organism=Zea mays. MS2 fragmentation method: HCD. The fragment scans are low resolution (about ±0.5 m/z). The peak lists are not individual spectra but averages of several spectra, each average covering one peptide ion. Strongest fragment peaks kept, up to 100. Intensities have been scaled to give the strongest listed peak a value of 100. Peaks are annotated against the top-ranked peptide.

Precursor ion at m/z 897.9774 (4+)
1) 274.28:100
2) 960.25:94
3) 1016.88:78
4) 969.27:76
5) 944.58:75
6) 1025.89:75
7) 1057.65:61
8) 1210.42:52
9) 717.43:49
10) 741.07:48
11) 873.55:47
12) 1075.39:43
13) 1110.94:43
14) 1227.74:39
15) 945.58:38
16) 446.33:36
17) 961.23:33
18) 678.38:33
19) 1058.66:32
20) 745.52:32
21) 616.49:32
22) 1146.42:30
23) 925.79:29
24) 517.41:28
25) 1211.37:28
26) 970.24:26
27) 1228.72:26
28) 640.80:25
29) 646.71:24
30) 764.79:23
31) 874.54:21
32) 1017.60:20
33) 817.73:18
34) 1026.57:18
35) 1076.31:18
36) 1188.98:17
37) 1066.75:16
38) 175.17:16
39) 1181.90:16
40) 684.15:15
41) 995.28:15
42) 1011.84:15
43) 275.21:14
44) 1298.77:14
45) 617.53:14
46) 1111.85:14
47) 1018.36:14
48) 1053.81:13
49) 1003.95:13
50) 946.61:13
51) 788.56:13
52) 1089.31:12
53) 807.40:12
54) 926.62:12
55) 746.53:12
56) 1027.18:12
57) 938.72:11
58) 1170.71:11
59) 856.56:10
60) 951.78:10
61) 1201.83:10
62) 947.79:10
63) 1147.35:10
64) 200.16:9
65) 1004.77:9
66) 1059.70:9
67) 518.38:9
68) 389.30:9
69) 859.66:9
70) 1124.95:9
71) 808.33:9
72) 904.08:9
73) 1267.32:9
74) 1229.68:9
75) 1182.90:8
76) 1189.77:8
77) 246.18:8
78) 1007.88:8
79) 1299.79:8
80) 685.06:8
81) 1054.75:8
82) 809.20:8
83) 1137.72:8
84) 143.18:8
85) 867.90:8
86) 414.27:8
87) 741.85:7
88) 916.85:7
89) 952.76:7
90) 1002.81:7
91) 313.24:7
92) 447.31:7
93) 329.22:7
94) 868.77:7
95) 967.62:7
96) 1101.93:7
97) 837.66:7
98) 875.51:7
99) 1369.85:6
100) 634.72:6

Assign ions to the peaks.
274.28 y2, 960.25 b18-H2O^2, 969.27 b18^2, 944.58 y9, 1025.89 b19^2, 1057.65 y10, 1210.42 b24^2, 717.43 b20^3, 741.07 b21^3, 873.55 y8, 1075.39 b20^2, 1110.94 b21^2, 1227.74 y12, 945.58 y9 isotope, 446.33 y4, 1058.66 y10 isotope, 745.52 y7, 616.49 y6, 1146.42 b22^2, 925.79 b17^2, 517.41 y5, 1228.72 y12 isotope, 646.71 b18^3, 764.79 b22^3, 874.54 y8 isotope, 817.73 b15^2, 175.17 y1, 1181.90 b23^2, 1298.77 y13, 617.53 y6 isotope, 746.53 y7 isotope, 1170.71 y11, 518.38 y5 isotope, 389.30 y3, 1299.79 y13 isotope, 867.90 b16^2, 447.31 y4 isotope, 1369.85 y14

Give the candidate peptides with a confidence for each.
  PFGNIAC(+57.02)MKKGKSTLTDSLVAAAGIIAQEVAGDVR: 0.99

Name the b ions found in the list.
b15, b16, b17, b18, b19, b20, b21, b22, b23 and b24.

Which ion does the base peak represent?
For m/z 274.28, the assignment is y2: the last 2 residues (VR), charge 1+.

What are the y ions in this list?
y1, y2, y3, y4, y5, y6, y7, y8, y9, y10, y11, y12, y13 and y14.